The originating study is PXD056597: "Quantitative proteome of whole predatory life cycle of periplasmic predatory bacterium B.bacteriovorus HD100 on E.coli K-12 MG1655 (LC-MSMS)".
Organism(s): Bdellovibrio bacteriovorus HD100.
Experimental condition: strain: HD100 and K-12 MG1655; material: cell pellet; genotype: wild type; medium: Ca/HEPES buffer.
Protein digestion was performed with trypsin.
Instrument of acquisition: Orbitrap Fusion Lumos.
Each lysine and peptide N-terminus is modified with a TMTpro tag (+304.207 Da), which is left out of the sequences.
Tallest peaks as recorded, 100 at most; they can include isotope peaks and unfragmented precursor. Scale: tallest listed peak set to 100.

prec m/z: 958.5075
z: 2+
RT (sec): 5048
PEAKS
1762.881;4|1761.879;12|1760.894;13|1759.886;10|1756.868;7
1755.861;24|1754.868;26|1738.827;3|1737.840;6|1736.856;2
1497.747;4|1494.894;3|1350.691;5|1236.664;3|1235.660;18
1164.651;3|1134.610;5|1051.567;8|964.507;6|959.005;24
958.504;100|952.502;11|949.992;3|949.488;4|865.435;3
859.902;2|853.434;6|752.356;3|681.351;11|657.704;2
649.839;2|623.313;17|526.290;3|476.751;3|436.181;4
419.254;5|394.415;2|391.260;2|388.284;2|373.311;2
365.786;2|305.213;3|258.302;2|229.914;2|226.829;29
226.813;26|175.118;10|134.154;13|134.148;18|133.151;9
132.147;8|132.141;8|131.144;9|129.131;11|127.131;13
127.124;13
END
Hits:
1. NFDTAVVLEGIYDR	confident, 99%
Error: -0.4 ppm
Bonds covered: 10 of 13
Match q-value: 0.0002
From protein: tRNA (guanosine(18)-2'-O)-methyltransferase (spoU, Q6MNP1)
Position in protein: 45-58
Organism: Bdellovibrio bacteriovorus
Precursor neutral mass: 1915.000 Da
Assignments:
- 127.124: tag reporter
- 127.131: tag reporter
- 129.131: tag reporter
- 131.144: tag reporter
- 132.141: tag reporter
- 132.147: tag reporter
- 133.151: tag reporter
- 134.148: tag reporter
- 134.154: tag reporter
- 175.118: y1
- 305.213: whole tag
- 391.260: a1
- 419.254: b1
- 436.181: y3-NH3
- 623.313: y5
- 681.351: b3
- 752.356: y6
- 853.434: b5
- 865.435: y7
- 949.488: prec-H2O^2
- 949.992: prec-H2O^2+i
- 952.502: b6
- 958.504: prec^2
- 959.005: prec^2+i
- 964.507: y8
- 1051.567: b7
- 1134.610: y10
- 1164.651: b8
- 1235.660: y11
- 1236.664: y11+i
- 1350.691: y12
- 1497.747: y13